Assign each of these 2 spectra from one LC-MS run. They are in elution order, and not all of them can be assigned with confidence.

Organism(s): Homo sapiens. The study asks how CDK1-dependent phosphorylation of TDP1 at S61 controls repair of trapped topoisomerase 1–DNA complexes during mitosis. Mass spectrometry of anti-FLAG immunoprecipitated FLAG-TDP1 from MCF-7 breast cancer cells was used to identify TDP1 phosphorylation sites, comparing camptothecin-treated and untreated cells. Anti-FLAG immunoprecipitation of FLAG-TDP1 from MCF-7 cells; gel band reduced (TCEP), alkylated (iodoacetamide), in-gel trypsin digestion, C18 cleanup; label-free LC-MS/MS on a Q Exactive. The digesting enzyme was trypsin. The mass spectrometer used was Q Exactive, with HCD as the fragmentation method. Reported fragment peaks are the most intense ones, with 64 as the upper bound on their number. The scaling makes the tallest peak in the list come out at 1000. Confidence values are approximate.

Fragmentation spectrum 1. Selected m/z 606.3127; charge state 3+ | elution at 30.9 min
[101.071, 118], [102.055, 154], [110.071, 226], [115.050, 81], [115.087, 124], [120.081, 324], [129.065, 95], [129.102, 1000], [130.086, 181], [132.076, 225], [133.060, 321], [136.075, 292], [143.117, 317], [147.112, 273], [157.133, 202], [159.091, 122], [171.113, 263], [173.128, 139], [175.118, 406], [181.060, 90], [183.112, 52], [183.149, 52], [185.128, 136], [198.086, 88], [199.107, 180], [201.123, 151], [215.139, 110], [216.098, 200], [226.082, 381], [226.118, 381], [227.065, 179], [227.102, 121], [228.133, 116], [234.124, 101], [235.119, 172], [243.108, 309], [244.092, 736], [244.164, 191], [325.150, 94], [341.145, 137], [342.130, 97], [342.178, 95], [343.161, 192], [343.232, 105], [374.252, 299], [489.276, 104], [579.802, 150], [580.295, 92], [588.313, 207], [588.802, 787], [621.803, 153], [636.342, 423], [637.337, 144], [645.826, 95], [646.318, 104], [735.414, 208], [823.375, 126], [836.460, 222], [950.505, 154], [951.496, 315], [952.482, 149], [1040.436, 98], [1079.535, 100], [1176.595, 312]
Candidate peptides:
1) N[Deamidated]QVALNPQ[Deamidated]NTVFDAKR 0.35
2) NQ[Deamidated]VALNPQ[Deamidated]NTVFDAKR 0.35
3) N[Deamidated]QVALNPQN[Deamidated]TVFDAKR 0.10
4) NQ[Deamidated]VALNPQN[Deamidated]TVFDAKR 0.10
The doubt is over which residue is modified.
What each peak is, assuming the first:
Q immonium: 101.071
F immonium: 120.081
int(VA-CO): 143.117
int(AL-CO): 157.133
int(VA): 171.113
int(TV-CO): 173.128
y_1: 175.118
int(TV-H2O): 183.112
int(AL): 185.128
int(PQ[Deamidated]-CO): 199.107
int(TV): 201.123
a_2: 216.098
b_2-H2O: 226.082
b_2-NH3: 227.065
int(PQ[Deamidated]): 227.102
int(QV): 228.133
b_2: 244.092
b_3-H2O: 325.150
int(NPQ[Deamidated]): 341.145
b_3: 343.161
y_3: 374.252
y_4: 489.276
y_10-H2O++: 579.802
y_10-NH3++: 580.295
y_10++: 588.802
y_5: 636.342
y_11++: 645.826
y_6: 735.414
y_7: 836.460
y_8: 950.505
y_9: 1079.535
y_10: 1176.595

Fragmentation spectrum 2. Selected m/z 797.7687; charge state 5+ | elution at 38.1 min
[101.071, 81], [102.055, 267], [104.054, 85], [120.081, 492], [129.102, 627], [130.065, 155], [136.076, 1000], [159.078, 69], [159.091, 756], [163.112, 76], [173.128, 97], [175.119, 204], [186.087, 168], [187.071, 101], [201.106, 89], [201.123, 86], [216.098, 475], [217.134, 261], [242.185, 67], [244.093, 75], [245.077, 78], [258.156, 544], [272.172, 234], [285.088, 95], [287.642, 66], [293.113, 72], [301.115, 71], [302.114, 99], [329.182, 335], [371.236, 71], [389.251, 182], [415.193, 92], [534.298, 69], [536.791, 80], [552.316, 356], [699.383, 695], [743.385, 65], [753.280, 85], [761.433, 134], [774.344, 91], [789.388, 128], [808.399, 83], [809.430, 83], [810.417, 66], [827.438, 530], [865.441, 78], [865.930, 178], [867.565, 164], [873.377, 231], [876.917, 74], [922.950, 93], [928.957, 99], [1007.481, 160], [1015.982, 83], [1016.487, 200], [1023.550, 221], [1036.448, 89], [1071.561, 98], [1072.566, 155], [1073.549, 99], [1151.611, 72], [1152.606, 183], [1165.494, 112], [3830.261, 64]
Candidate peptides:
1) LKEEEDEYETSGEGQDIWDMLDKGNPFQFYLTR picked at isotope +2 0.85
What each peak is:
Q immonium: 101.071
E immonium: 102.055
M immonium: 104.054
F immonium: 120.081
Y immonium: 136.076
int(GE-CO): 159.078
W immonium: 159.091
y_1: 175.119
int(GQ): 186.087
int(GE): 187.071
int(QD-CO): 216.098
b_2: 242.185
int(QD): 244.093
int(ED): 245.077
y_2-H2O: 258.156
int(EY): 293.113
int(GQD): 301.115
int(WD): 302.114
b_3: 371.236
y_3: 389.251
int(DKGN): 415.193
y_4-H2O: 534.298
y_4: 552.316
y_5: 699.383
y_12++: 743.385
y_6-H2O: 809.430
y_6-NH3: 810.417
y_6: 827.438
y_14++: 865.441
b_7: 873.377
y_15++: 922.950
y_16-NH3++: 1007.481
y_16++: 1015.982
y_16++ isotope: 1016.487
b_8: 1036.448
y_8: 1071.561
y_8 isotope: 1072.566
b_9: 1165.494